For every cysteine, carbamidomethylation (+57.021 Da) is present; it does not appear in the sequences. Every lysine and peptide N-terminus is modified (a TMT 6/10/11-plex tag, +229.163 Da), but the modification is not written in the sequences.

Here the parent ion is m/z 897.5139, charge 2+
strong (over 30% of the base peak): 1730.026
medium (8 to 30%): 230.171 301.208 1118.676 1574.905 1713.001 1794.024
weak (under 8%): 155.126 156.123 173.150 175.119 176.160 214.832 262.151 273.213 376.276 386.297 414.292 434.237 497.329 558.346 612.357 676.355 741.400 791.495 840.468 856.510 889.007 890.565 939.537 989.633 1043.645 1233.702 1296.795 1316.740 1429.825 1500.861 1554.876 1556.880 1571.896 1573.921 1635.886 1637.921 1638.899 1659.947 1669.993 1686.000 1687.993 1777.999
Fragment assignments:
y1 +R: 175.119
y2 +S: 262.151
y4 +AT: 434.237
y5 +K: 791.495
y6 +V: 890.565
y7 +V: 989.633
y8 +E: 1118.676
y9 +D: 1233.702
b1 +A: 301.208
b2 +L: 414.292
b4 +M[+15.9949]D: 676.355
y10-CH4SO: 1316.740
y11-CH4SO: 1429.825
b3-CH4SO: 497.329
b4-CH4SO: 612.357
b5-CH4SO: 741.400
b6-CH4SO: 840.468
b7-CH4SO: 939.537
b8-CH4SO: 1296.795
a1: 273.213
a2: 386.297
parent-NH3++: 889.007
parent: 1794.024
cleaved tag: 230.171
Top candidate: ALM[+15.9949]DEVVKATSR (confidence 0.99)
Elemental formula: C71[13C]8H138N18[15N]2O24S
Precursor error: +0.5 ppm
Matched intensity: 37%
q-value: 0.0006
Protein match: Phosphoglycerate kinase 1 (PGK1, P00558)
Organism: Homo sapiens
Order taken from the database: A9-T10

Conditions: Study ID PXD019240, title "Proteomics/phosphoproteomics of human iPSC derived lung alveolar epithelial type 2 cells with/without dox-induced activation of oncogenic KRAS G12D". Taxonomy: Homo sapiens. The sample: strain: iPSC line with NKX2-1 GFP and SFTPC tdTomato reporters; material: iPSC-derived alveolar epithelial type 2 cells; genotype: doxycycline-inducible KRAS G12D in AAVS1; extract: whole proteome; tmt mix: doxycycline vs vehicle. Proteins were digested with trypsin. What were the spectra measured on? Q Exactive HF-X. Fragment m/z values are singly charged equivalents where a charge could be assigned, and as recorded otherwise.